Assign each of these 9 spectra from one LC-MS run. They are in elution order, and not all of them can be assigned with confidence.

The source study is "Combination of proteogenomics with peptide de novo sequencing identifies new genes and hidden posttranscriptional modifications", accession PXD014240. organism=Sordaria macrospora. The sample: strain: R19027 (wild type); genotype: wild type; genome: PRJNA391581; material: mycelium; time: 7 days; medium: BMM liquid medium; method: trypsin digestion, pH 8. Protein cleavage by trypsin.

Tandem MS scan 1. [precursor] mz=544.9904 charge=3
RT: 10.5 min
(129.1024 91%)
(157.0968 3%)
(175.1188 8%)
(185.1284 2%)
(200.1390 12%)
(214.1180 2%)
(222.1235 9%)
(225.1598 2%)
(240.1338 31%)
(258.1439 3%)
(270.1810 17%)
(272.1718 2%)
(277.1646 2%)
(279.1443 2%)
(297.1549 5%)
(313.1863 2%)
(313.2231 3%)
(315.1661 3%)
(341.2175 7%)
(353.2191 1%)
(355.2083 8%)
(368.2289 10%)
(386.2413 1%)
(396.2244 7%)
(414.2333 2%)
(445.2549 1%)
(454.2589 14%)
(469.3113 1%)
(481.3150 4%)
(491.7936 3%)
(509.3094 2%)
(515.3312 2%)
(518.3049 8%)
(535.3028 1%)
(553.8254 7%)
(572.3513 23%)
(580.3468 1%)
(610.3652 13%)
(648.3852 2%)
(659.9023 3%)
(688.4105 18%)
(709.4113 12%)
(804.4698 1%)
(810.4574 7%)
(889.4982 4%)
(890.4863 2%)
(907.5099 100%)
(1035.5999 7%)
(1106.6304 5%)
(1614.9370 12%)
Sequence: EKGVLAKPTHGNIIR
Assignment confidence: 99%
PTMs: none
Ions assigned:
(129.1024 91%) [internal-GV-CO]
(157.0968 3%) [internal-GV]
(175.1188 8%) [y1]
(185.1284 2%) [internal-LA]
(200.1390 12%) [internal-AK]
(214.1180 2%) [?]
(222.1235 9%) [?]
(225.1598 2%) [?]
(240.1338 31%) [b2-H2O]
(258.1439 3%) [b2]
(270.1810 17%) [internal-GVL]
(272.1718 2%) [?]
(277.1646 2%) [?]
(279.1443 2%) [?]
(297.1549 5%) [b3-H2O]
(313.1863 2%) [?]
(313.2231 3%) [internal-LAK]
(315.1661 3%) [b3]
(341.2175 7%) [internal-NII]
(353.2191 1%) [?]
(355.2083 8%) [y6(2+)]
(368.2289 10%) [?]
(386.2413 1%) [a4]
(396.2244 7%) [b4-H2O]
(414.2333 2%) [b4]
(445.2549 1%) [y8-H2O(2+)]
(454.2589 14%) [y8(2+)]
(469.3113 1%) [?]
(481.3150 4%) [?]
(491.7936 3%) [?]
(509.3094 2%) [b5-H2O]
(515.3312 2%) [y4]
(518.3049 8%) [y9(2+)]
(535.3028 1%) [?]
(553.8254 7%) [y10(2+)]
(572.3513 23%) [y5]
(580.3468 1%) [b6-H2O]
(610.3652 13%) [y11(2+)]
(648.3852 2%) [?]
(659.9023 3%) [y12(2+)]
(688.4105 18%) [y13(2+)]
(709.4113 12%) [y6]
(804.4698 1%) [?]
(810.4574 7%) [y7]
(889.4982 4%) [y8-H2O]
(890.4863 2%) [y8-NH3]
(907.5099 100%) [y8]
(1035.5999 7%) [y9]
(1106.6304 5%) [y10]
(1614.9370 12%) [?]

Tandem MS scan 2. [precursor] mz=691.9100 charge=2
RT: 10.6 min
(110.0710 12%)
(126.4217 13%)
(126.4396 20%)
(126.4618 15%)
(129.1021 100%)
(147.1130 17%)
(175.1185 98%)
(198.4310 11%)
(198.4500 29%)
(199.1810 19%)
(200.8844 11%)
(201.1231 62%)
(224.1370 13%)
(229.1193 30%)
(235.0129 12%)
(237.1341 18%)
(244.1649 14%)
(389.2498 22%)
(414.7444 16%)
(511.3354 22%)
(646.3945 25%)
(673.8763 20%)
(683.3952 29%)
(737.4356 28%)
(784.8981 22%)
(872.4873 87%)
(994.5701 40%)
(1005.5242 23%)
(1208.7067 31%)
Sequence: ILQRPEKETIR
Assignment confidence: 90%
PTMs: none
Ions assigned:
(110.0710 12%) [?]
(126.4217 13%) [?]
(126.4396 20%) [?]
(126.4618 15%) [?]
(129.1021 100%) [?]
(147.1130 17%) [?]
(175.1185 98%) [y1]
(198.4310 11%) [?]
(198.4500 29%) [?]
(199.1810 19%) [a2]
(200.8844 11%) [?]
(201.1231 62%) [?]
(224.1370 13%) [?]
(229.1193 30%) [?]
(235.0129 12%) [?]
(237.1341 18%) [?]
(244.1649 14%) [?]
(389.2498 22%) [y3]
(414.7444 16%) [?]
(511.3354 22%) [b4]
(646.3945 25%) [y5]
(673.8763 20%) [?]
(683.3952 29%) [parent-NH3(2+)]
(737.4356 28%) [b6]
(784.8981 22%) [?]
(872.4873 87%) [y7]
(994.5701 40%) [b8]
(1005.5242 23%) [?]
(1208.7067 31%) [b10]

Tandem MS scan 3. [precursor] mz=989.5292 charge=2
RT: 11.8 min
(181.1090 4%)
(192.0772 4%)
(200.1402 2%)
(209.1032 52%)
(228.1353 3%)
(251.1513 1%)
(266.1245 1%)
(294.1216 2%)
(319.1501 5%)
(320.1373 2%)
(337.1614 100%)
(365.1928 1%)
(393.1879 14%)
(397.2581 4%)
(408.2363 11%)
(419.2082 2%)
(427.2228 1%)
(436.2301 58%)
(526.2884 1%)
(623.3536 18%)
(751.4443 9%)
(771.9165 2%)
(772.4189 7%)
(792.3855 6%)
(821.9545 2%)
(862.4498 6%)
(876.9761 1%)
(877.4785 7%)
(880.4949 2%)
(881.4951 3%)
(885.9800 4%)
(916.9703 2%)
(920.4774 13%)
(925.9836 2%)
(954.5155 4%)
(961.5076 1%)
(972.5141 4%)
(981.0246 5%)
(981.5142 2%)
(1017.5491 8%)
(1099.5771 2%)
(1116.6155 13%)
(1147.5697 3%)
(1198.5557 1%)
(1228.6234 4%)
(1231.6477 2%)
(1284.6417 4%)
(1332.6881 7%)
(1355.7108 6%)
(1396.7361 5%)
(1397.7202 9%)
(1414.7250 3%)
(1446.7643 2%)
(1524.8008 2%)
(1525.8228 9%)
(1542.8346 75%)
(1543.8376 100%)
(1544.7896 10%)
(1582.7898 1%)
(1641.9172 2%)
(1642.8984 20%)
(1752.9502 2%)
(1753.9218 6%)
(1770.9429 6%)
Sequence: AHQVPITDVHEKPEHLK
Assignment confidence: 99%
PTMs: none
Ions assigned:
(181.1090 4%) [a2]
(192.0772 4%) [?]
(200.1402 2%) [internal-QV-CO]
(209.1032 52%) [b2]
(228.1353 3%) [internal-QV]
(251.1513 1%) [internal-HL]
(266.1245 1%) [internal-HQ]
(294.1216 2%) [?]
(319.1501 5%) [b3-H2O]
(320.1373 2%) [b3-NH3]
(337.1614 100%) [b3]
(365.1928 1%) [internal-HQV]
(393.1879 14%) [?]
(397.2581 4%) [y3]
(408.2363 11%) [a4]
(419.2082 2%) [b4-NH3]
(427.2228 1%) [?]
(436.2301 58%) [b4]
(526.2884 1%) [y4]
(623.3536 18%) [y5]
(751.4443 9%) [y6]
(771.9165 2%) [y13(2+)]
(772.4189 7%) [?]
(792.3855 6%) [?]
(821.9545 2%) [?]
(862.4498 6%) [b8]
(876.9761 1%) [y15-NH3(2+)]
(877.4785 7%) [?]
(880.4949 2%) [y7]
(881.4951 3%) [?]
(885.9800 4%) [?]
(916.9703 2%) [?]
(920.4774 13%) [?]
(925.9836 2%) [?]
(954.5155 4%) [?]
(961.5076 1%) [b9]
(972.5141 4%) [?]
(981.0246 5%) [parent-NH3(2+)]
(981.5142 2%) [?]
(1017.5491 8%) [y8]
(1099.5771 2%) [y9-NH3]
(1116.6155 13%) [y9]
(1147.5697 3%) [?]
(1198.5557 1%) [?]
(1228.6234 4%) [?]
(1231.6477 2%) [y10]
(1284.6417 4%) [?]
(1332.6881 7%) [y11]
(1355.7108 6%) [b12]
(1396.7361 5%) [?]
(1397.7202 9%) [?]
(1414.7250 3%) [?]
(1446.7643 2%) [?]
(1524.8008 2%) [y13-H2O]
(1525.8228 9%) [y13-NH3]
(1542.8346 75%) [y13]
(1543.8376 100%) [y13 13C]
(1544.7896 10%) [?]
(1582.7898 1%) [?]
(1641.9172 2%) [y14]
(1642.8984 20%) [?]
(1752.9502 2%) [y15-NH3]
(1753.9218 6%) [?]
(1770.9429 6%) [?]

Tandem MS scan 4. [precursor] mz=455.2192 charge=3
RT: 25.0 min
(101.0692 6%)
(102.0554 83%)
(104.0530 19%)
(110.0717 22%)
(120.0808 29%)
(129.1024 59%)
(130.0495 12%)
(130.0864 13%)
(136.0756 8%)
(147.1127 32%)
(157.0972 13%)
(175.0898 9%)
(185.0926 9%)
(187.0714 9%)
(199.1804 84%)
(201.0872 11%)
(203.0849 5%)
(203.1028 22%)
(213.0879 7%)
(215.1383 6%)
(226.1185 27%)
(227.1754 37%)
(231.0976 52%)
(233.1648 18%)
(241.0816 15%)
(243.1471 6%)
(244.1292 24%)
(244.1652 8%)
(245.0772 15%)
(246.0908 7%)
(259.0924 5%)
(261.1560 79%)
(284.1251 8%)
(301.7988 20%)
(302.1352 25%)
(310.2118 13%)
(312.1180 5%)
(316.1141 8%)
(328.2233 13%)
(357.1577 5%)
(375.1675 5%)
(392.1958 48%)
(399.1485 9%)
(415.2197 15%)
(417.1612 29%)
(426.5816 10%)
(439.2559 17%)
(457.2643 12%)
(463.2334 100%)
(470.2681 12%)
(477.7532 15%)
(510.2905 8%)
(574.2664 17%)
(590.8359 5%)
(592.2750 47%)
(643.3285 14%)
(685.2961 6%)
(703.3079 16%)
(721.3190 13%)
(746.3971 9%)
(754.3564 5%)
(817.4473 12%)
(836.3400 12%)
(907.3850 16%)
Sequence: IITEADEEAMNK
Assignment confidence: 99%
PTMs: none
Ions assigned:
(101.0692 6%) [?]
(102.0554 83%) [E immonium]
(104.0530 19%) [M immonium]
(110.0717 22%) [?]
(120.0808 29%) [?]
(129.1024 59%) [y1-H2O]
(130.0495 12%) [?]
(130.0864 13%) [y1-NH3]
(136.0756 8%) [?]
(147.1127 32%) [y1]
(157.0972 13%) [?]
(175.0898 9%) [internal-AM-CO]
(185.0926 9%) [?]
(187.0714 9%) [internal-AD]
(199.1804 84%) [a2]
(201.0872 11%) [internal-EA]
(203.0849 5%) [internal-AM]
(203.1028 22%) [internal-TE-CO]
(213.0879 7%) [internal-TE-H2O]
(215.1383 6%) [internal-IT]
(226.1185 27%) [?]
(227.1754 37%) [b2]
(231.0976 52%) [internal-TE]
(233.1648 18%) [?]
(241.0816 15%) [internal-EE-H2O]
(243.1471 6%) [y2-H2O]
(244.1292 24%) [y2-NH3]
(244.1652 8%) [?]
(245.0772 15%) [internal-DE]
(246.0908 7%) [internal-MN]
(259.0924 5%) [internal-EE]
(261.1560 79%) [y2]
(284.1251 8%) [internal-TEA-H2O]
(301.7988 20%) [?]
(302.1352 25%) [internal-TEA]
(310.2118 13%) [b3-H2O]
(312.1180 5%) [?]
(316.1141 8%) [internal-EAD]
(328.2233 13%) [b3]
(357.1577 5%) [?]
(375.1675 5%) [y3-NH3]
(392.1958 48%) [y3]
(399.1485 9%) [?]
(415.2197 15%) [internal-ITEA]
(417.1612 29%) [internal-TEAD]
(426.5816 10%) [?]
(439.2559 17%) [b4-H2O]
(457.2643 12%) [b4]
(463.2334 100%) [y4]
(470.2681 12%) [?]
(477.7532 15%) [?]
(510.2905 8%) [b5-H2O]
(574.2664 17%) [y5-H2O]
(590.8359 5%) [?]
(592.2750 47%) [y5]
(643.3285 14%) [b6]
(685.2961 6%) [?]
(703.3079 16%) [y6-H2O]
(721.3190 13%) [y6]
(746.3971 9%) [?]
(754.3564 5%) [b7-H2O]
(817.4473 12%) [?]
(836.3400 12%) [y7]
(907.3850 16%) [y8]

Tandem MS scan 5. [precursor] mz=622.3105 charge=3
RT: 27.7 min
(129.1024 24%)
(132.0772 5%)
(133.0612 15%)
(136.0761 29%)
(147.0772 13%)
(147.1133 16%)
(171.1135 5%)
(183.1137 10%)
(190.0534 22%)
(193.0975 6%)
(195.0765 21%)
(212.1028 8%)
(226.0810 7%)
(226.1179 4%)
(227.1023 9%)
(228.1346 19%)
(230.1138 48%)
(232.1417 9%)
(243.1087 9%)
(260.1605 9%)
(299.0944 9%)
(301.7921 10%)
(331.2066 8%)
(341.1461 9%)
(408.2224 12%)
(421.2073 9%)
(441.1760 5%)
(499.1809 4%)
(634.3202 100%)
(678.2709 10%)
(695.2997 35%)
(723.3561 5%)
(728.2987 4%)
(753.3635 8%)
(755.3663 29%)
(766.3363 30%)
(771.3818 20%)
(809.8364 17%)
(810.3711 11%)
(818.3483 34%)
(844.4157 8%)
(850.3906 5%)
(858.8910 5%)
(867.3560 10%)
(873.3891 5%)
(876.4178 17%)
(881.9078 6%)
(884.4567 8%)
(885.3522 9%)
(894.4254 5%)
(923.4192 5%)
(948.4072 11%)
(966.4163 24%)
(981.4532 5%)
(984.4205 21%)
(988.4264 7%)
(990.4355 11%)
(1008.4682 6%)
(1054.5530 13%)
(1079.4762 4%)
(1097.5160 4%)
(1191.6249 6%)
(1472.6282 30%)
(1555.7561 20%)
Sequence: INQGNM(ox)HGILHPENFK
Assignment confidence: 99%
PTMs: oxidation on M6
Ions assigned:
(129.1024 24%) [y1-H2O]
(132.0772 5%) [?]
(133.0612 15%) [?]
(136.0761 29%) [?]
(147.0772 13%) [?]
(147.1133 16%) [y1]
(171.1135 5%) [?]
(183.1137 10%) [?]
(190.0534 22%) [?]
(193.0975 6%) [?]
(195.0765 21%) [?]
(212.1028 8%) [?]
(226.0810 7%) [?]
(226.1179 4%) [?]
(227.1023 9%) [?]
(228.1346 19%) [b2]
(230.1138 48%) [?]
(232.1417 9%) [?]
(243.1087 9%) [?]
(260.1605 9%) [?]
(299.0944 9%) [?]
(301.7921 10%) [?]
(331.2066 8%) [?]
(341.1461 9%) [internal-PEN]
(408.2224 12%) [y3]
(421.2073 9%) [?]
(441.1760 5%) [?]
(499.1809 4%) [?]
(634.3202 100%) [y5]
(678.2709 10%) [?]
(695.2997 35%) [?]
(723.3561 5%) [?]
(728.2987 4%) [?]
(753.3635 8%) [y6-H2O]
(755.3663 29%) [y13(2+)]
(766.3363 30%) [?]
(771.3818 20%) [y6]
(809.8364 17%) [?]
(810.3711 11%) [?]
(818.3483 34%) [?]
(844.4157 8%) [y15-CH4SO(2+)]
(850.3906 5%) [?]
(858.8910 5%) [?]
(867.3560 10%) [?]
(873.3891 5%) [?]
(876.4178 17%) [y15(2+)]
(881.9078 6%) [?]
(884.4567 8%) [y7]
(885.3522 9%) [?]
(894.4254 5%) [?]
(923.4192 5%) [?]
(948.4072 11%) [?]
(966.4163 24%) [?]
(981.4532 5%) [b9]
(984.4205 21%) [?]
(988.4264 7%) [?]
(990.4355 11%) [?]
(1008.4682 6%) [?]
(1054.5530 13%) [y9]
(1079.4762 4%) [?]
(1097.5160 4%) [?]
(1191.6249 6%) [y10]
(1472.6282 30%) [?]
(1555.7561 20%) [?]

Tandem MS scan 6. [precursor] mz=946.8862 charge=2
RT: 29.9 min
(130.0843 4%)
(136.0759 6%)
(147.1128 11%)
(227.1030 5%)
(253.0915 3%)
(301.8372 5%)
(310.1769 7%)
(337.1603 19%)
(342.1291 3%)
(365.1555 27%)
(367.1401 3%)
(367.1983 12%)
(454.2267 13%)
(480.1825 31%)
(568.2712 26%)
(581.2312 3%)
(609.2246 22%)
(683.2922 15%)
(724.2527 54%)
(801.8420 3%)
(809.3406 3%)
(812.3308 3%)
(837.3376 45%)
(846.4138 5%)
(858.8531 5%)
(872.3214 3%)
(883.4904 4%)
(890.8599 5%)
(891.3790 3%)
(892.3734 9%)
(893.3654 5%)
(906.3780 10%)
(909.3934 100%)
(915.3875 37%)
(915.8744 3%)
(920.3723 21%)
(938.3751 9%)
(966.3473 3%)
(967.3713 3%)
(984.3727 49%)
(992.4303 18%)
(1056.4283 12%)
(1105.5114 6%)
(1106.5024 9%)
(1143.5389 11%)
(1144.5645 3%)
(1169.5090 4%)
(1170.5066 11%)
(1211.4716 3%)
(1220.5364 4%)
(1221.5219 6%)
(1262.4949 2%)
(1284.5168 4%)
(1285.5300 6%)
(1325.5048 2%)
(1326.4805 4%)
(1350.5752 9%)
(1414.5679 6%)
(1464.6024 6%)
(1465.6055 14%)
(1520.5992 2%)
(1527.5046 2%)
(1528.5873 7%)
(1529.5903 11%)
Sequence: (ac)-AGGHDEDLM(ox)PEDNSGYK
Assignment confidence: 99%
PTMs: acetylation on the N-terminus and oxidation on M9
Ions assigned:
(130.0843 4%) [y1-NH3]
(136.0759 6%) [Y immonium]
(147.1128 11%) [y1]
(227.1030 5%) [internal-PE]
(253.0915 3%) [internal-HD]
(301.8372 5%) [?]
(310.1769 7%) [y2]
(337.1603 19%) [a4]
(342.1291 3%) [internal-PED]
(365.1555 27%) [b4]
(367.1401 3%) [?]
(367.1983 12%) [y3]
(454.2267 13%) [y4]
(480.1825 31%) [b5]
(568.2712 26%) [y5]
(581.2312 3%) [a6]
(609.2246 22%) [b6]
(683.2922 15%) [y6]
(724.2527 54%) [b7]
(801.8420 3%) [?]
(809.3406 3%) [a8]
(812.3308 3%) [y7]
(837.3376 45%) [b8]
(846.4138 5%) [?]
(858.8531 5%) [?]
(872.3214 3%) [?]
(883.4904 4%) [?]
(890.8599 5%) [?]
(891.3790 3%) [y8-H2O]
(892.3734 9%) [y8-NH3]
(893.3654 5%) [?]
(906.3780 10%) [?]
(909.3934 100%) [y8]
(915.3875 37%) [?]
(915.8744 3%) [?]
(920.3723 21%) [b9-CH4SO]
(938.3751 9%) [parent-NH3(2+)]
(966.3473 3%) [b9-H2O]
(967.3713 3%) [?]
(984.3727 49%) [b9]
(992.4303 18%) [y9-CH4SO]
(1056.4283 12%) [y9]
(1105.5114 6%) [y10-CH4SO]
(1106.5024 9%) [?]
(1143.5389 11%) [?]
(1144.5645 3%) [?]
(1169.5090 4%) [y10]
(1170.5066 11%) [?]
(1211.4716 3%) [?]
(1220.5364 4%) [y11-CH4SO]
(1221.5219 6%) [?]
(1262.4949 2%) [?]
(1284.5168 4%) [?]
(1285.5300 6%) [?]
(1325.5048 2%) [b12]
(1326.4805 4%) [?]
(1350.5752 9%) [?]
(1414.5679 6%) [?]
(1464.6024 6%) [y13-CH4SO]
(1465.6055 14%) [?]
(1520.5992 2%) [?]
(1527.5046 2%) [?]
(1528.5873 7%) [y13]
(1529.5903 11%) [y13 13C]

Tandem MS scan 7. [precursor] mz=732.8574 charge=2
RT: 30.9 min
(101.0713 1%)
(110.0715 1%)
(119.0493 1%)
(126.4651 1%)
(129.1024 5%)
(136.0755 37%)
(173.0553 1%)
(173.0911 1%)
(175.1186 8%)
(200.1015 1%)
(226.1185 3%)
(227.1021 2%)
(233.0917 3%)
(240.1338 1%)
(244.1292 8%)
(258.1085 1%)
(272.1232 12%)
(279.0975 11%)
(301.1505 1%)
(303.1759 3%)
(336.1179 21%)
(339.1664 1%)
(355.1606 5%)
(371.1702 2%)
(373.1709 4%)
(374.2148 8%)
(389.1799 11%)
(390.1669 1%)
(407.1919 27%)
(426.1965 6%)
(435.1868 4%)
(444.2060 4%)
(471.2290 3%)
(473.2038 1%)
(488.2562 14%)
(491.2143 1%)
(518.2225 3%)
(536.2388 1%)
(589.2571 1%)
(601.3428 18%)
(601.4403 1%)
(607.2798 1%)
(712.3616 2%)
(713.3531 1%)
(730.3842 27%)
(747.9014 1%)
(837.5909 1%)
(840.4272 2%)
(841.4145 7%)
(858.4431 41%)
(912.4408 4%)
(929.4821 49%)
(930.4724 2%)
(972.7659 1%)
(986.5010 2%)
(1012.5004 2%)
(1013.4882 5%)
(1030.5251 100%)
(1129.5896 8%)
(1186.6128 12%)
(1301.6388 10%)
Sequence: KVDVEQMVEEMK
Assignment confidence: 45%
Not ruled out: KDVVEQMVEEMK (15%); anything else (40%)
The order of two neighbouring residues is in doubt.
Ions assigned, assuming the first:
(101.0713 1%) [Q immonium]
(110.0715 1%) [?]
(119.0493 1%) [?]
(126.4651 1%) [?]
(129.1024 5%) [y1-H2O]
(136.0755 37%) [?]
(173.0553 1%) [?]
(173.0911 1%) [?]
(175.1186 8%) [?]
(200.1015 1%) [?]
(226.1185 3%) [?]
(227.1021 2%) [?]
(233.0917 3%) [?]
(240.1338 1%) [?]
(244.1292 8%) [?]
(258.1085 1%) [?]
(272.1232 12%) [?]
(279.0975 11%) [?]
(301.1505 1%) [?]
(303.1759 3%) [?]
(336.1179 21%) [?]
(339.1664 1%) [?]
(355.1606 5%) [?]
(371.1702 2%) [?]
(373.1709 4%) [?]
(374.2148 8%) [?]
(389.1799 11%) [y3-H2O]
(390.1669 1%) [y3-NH3]
(407.1919 27%) [y3]
(426.1965 6%) [?]
(435.1868 4%) [?]
(444.2060 4%) [?]
(471.2290 3%) [?]
(473.2038 1%) [?]
(488.2562 14%) [?]
(491.2143 1%) [?]
(518.2225 3%) [y4-H2O]
(536.2388 1%) [y4]
(589.2571 1%) [?]
(601.3428 18%) [?]
(601.4403 1%) [?]
(607.2798 1%) [?]
(712.3616 2%) [?]
(713.3531 1%) [?]
(730.3842 27%) [?]
(747.9014 1%) [?]
(837.5909 1%) [?]
(840.4272 2%) [?]
(841.4145 7%) [?]
(858.4431 41%) [?]
(912.4408 4%) [b8-NH3]
(929.4821 49%) [b8]
(930.4724 2%) [?]
(972.7659 1%) [?]
(986.5010 2%) [?]
(1012.5004 2%) [?]
(1013.4882 5%) [?]
(1030.5251 100%) [?]
(1129.5896 8%) [?]
(1186.6128 12%) [?]
(1301.6388 10%) [?]

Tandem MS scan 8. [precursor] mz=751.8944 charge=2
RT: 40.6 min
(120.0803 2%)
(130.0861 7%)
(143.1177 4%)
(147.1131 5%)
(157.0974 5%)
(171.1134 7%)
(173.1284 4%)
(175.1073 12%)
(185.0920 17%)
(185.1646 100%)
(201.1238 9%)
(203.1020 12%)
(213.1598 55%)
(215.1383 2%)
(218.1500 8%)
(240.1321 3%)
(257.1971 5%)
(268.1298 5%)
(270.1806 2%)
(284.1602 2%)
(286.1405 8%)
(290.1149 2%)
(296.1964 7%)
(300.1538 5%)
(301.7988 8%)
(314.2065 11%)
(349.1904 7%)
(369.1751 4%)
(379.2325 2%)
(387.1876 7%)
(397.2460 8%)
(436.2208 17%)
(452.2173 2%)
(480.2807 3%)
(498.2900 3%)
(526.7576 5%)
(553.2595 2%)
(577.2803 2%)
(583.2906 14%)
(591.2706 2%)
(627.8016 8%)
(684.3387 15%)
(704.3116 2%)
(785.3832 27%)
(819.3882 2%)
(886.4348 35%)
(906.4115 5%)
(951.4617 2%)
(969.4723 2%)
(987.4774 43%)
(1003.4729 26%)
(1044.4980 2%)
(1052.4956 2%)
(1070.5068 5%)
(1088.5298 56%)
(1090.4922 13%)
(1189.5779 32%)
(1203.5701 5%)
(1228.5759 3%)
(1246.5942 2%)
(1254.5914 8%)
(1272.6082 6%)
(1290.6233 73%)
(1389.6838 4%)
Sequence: IVTTTTTTTFSMAK
Assignment confidence: 99%
PTMs: none
Ions assigned:
(120.0803 2%) [F immonium]
(130.0861 7%) [y1-NH3]
(143.1177 4%) [?]
(147.1131 5%) [y1]
(157.0974 5%) [?]
(171.1134 7%) [?]
(173.1284 4%) [?]
(175.1073 12%) [internal-TT-CO]
(185.0920 17%) [internal-TT-H2O]
(185.1646 100%) [a2]
(201.1238 9%) [y2-NH3]
(203.1020 12%) [internal-TT]
(213.1598 55%) [b2]
(215.1383 2%) [?]
(218.1500 8%) [y2]
(240.1321 3%) [?]
(257.1971 5%) [?]
(268.1298 5%) [?]
(270.1806 2%) [?]
(284.1602 2%) [?]
(286.1405 8%) [?]
(290.1149 2%) [internal-SMA]
(296.1964 7%) [b3-H2O]
(300.1538 5%) [?]
(301.7988 8%) [?]
(314.2065 11%) [b3]
(349.1904 7%) [y3]
(369.1751 4%) [?]
(379.2325 2%) [?]
(387.1876 7%) [?]
(397.2460 8%) [b4-H2O]
(436.2208 17%) [y4]
(452.2173 2%) [?]
(480.2807 3%) [?]
(498.2900 3%) [b5-H2O]
(526.7576 5%) [?]
(553.2595 2%) [?]
(577.2803 2%) [?]
(583.2906 14%) [y5]
(591.2706 2%) [?]
(627.8016 8%) [?]
(684.3387 15%) [y6]
(704.3116 2%) [?]
(785.3832 27%) [y7]
(819.3882 2%) [?]
(886.4348 35%) [y8]
(906.4115 5%) [?]
(951.4617 2%) [?]
(969.4723 2%) [y9-H2O]
(987.4774 43%) [y9]
(1003.4729 26%) [?]
(1044.4980 2%) [?]
(1052.4956 2%) [?]
(1070.5068 5%) [?]
(1088.5298 56%) [y10]
(1090.4922 13%) [?]
(1189.5779 32%) [y11]
(1203.5701 5%) [?]
(1228.5759 3%) [?]
(1246.5942 2%) [?]
(1254.5914 8%) [?]
(1272.6082 6%) [y12-H2O]
(1290.6233 73%) [y12]
(1389.6838 4%) [y13]
Probably mixed in: AVELSPSEVESAER, charge 2, m/z 751.87; its peaks: b2 171.11, b3 300.15, y5 591.27, y7 819.39, y8 906.41, y9 1003.47

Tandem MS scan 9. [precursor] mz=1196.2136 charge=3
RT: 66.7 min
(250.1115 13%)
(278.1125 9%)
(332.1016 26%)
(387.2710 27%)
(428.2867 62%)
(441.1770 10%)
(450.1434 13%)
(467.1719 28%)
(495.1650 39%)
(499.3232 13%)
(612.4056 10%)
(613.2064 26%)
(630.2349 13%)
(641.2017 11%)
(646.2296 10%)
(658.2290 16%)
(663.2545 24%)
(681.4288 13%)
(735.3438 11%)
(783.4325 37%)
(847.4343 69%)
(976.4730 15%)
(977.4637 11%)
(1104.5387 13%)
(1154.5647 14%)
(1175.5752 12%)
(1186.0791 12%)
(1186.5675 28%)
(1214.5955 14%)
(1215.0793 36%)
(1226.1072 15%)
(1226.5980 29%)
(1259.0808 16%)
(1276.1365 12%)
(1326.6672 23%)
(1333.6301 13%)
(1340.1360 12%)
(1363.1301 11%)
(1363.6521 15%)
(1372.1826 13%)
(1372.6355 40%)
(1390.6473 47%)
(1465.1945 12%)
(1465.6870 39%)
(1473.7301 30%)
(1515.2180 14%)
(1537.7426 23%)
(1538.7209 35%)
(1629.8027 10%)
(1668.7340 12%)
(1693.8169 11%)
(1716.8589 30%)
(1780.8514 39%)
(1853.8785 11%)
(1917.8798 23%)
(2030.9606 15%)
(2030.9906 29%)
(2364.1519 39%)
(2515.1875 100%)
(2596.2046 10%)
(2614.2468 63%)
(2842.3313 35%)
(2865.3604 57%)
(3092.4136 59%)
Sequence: GC(cam)NYYSVEVSGPGADLHSGVFGGTAQEPM(ox)TDLVR
Assignment confidence: 99%
PTMs: carbamidomethylation on C2 and oxidation on M29
Ions assigned:
(250.1115 13%) [?]
(278.1125 9%) [internal-NY]
(332.1016 26%) [b3]
(387.2710 27%) [y3]
(428.2867 62%) [?]
(441.1770 10%) [internal-NYY]
(450.1434 13%) [?]
(467.1719 28%) [a4]
(495.1650 39%) [b4]
(499.3232 13%) [?]
(612.4056 10%) [?]
(613.2064 26%) [?]
(630.2349 13%) [a5]
(641.2017 11%) [b5-NH3]
(646.2296 10%) [?]
(658.2290 16%) [b5]
(663.2545 24%) [?]
(681.4288 13%) [?]
(735.3438 11%) [?]
(783.4325 37%) [y7-CH4SO]
(847.4343 69%) [y7]
(976.4730 15%) [y8]
(977.4637 11%) [?]
(1104.5387 13%) [y9]
(1154.5647 14%) [?]
(1175.5752 12%) [y10]
(1186.0791 12%) [y23(2+)]
(1186.5675 28%) [?]
(1214.5955 14%) [y24(2+)]
(1215.0793 36%) [?]
(1226.1072 15%) [?]
(1226.5980 29%) [?]
(1259.0808 16%) [?]
(1276.1365 12%) [?]
(1326.6672 23%) [y13-CH4SO]
(1333.6301 13%) [y12]
(1340.1360 12%) [?]
(1363.1301 11%) [y27-H2O(2+)]
(1363.6521 15%) [y27-NH3(2+)]
(1372.1826 13%) [?]
(1372.6355 40%) [y13-H2O]
(1390.6473 47%) [y13]
(1465.1945 12%) [y29(2+)]
(1465.6870 39%) [y29(2+) 13C]
(1473.7301 30%) [y14-CH4SO]
(1515.2180 14%) [?]
(1537.7426 23%) [y14]
(1538.7209 35%) [?]
(1629.8027 10%) [?]
(1668.7340 12%) [?]
(1693.8169 11%) [y16]
(1716.8589 30%) [y17-CH4SO]
(1780.8514 39%) [y17]
(1853.8785 11%) [?]
(1917.8798 23%) [y18]
(2030.9606 15%) [?]
(2030.9906 29%) [y19]
(2364.1519 39%) [y24-CH4SO]
(2515.1875 100%) [y25]
(2596.2046 10%) [y26-H2O]
(2614.2468 63%) [y26]
(2842.3313 35%) [y28]
(2865.3604 57%) [?]
(3092.4136 59%) [y30]